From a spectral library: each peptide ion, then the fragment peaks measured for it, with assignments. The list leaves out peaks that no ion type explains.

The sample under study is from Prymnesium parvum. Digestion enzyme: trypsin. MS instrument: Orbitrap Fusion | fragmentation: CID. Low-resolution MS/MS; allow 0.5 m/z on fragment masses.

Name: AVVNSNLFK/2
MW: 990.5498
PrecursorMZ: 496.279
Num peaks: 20
143.1 9 a2+
147.2 3 y1+
171.2 28 b2+
242.2 3 a3+
270.3 11 b3+
294.2 9 y2+
367.2 2 b4-NH3+
384.2 4 b4+
411.2 29 y7++
471.3 4 b5+
487.3 21 precursor-H2O++
504.4 2 y4-NH3+
521.3 4 y4+
608.4 11 y5+
698.4 4 b7+
722.4 41 y6+
804.5 5 y7-NH3+
821.5 100 y7+
828.4 3 b8-NH3+
845.4 9 b8+
Conf.: high, 99%

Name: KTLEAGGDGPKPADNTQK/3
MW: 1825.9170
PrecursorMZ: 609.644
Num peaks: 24
230.1 6 b2+
359.3 4 y3-NH3+
376.2 4 y3+
472.3 19 b4+
490.3 31 y4+
528.3 96 y10++ or b11++
543.3 8 b5+
576.5 7 b12++
603.8 95 precursor-H2O+++
642.8 10 y13++
669.3 24 b14++ or y14-H2O++
678.4 19 y14++
733.9 5 y15-H2O++
742.8 21 y15++
772.4 75 b8+
773.4 55 y7+
777.1 5 b16++
790.4 4 y16-H2O++
799.4 33 y16++
831.9 4 b17-H2O++
840.9 20 b17++ or y17-H2O++
849.9 100 y17++
1055.5 10 y10+
1209.6 5 y12-H2O+
Conf.: high, 98%

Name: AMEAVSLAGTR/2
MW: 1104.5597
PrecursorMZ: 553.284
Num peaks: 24
175.2 13 y1+ or a2+
203.1 8 b2+
276.2 11 y2+
315.3 4 y3-H2O+
332.2 10 b3+
333.2 67 y3+
403.2 19 b4+
404.3 51 y4+
452.2 11 y9++
474.3 8 a5+
502.2 55 b5+
517.4 25 y5+
544.2 100 precursor-H2O++
589.3 15 b6+
604.4 94 y6+
684.3 20 b7-H2O+
702.3 20 b7+
703.4 32 y7+
755.4 19 b8-H2O+
773.4 41 b8+
774.5 26 y8+
830.4 9 b9+
903.6 27 y9+
931.5 7 b10+
Conf.: high, 99%

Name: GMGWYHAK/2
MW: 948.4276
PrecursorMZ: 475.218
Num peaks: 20
147.1 7 y1+
159.1 6 immonium W
161.1 19 a2+
171.2 13 b2-H2O+
189.0 21 b2+
201.2 5 y2-NH3+
218.2 10 y2+
246.1 5 b3+
355.2 12 y3+
381.2 50 y6++
432.2 9 b4+
466.3 60 precursor-H2O++
518.2 37 y4+
519.2 13 y4+ M+1
704.3 9 y5+
732.3 16 b6+
733.4 5 b6+ M+1
761.4 100 y6+
762.4 32 y6+ M+1
803.4 14 b7+
Conf.: high, 99%